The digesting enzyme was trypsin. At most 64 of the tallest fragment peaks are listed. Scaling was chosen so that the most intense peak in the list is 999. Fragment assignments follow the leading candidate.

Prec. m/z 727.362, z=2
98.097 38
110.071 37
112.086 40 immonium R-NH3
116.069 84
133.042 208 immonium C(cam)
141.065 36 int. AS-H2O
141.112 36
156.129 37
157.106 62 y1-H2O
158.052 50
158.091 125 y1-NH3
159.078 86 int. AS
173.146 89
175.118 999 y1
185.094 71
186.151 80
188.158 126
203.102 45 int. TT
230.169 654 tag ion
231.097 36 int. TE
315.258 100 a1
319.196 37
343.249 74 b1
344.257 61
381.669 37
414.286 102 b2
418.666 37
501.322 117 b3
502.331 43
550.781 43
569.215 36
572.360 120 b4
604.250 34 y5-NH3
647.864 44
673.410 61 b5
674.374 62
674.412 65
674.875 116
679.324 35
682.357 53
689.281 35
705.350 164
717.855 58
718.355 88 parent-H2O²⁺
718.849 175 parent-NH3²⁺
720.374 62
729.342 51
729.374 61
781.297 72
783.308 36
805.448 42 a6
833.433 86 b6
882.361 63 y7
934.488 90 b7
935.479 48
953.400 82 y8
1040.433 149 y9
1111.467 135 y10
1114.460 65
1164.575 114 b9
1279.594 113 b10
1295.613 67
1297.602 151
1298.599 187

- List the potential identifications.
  {"[TMT6plex]-LASATC[Carbamidomethyl]TTEDR": "99%"}

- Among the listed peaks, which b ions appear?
  b1, b2, b3, b4, b5, b6, b7, b9 and b10.

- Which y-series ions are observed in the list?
  y1, y7, y8, y9 and y10.

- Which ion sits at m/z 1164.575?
  Peak at m/z 1164.575, assigned b9: the first 9 residues (LASATCTTE), charge 1+.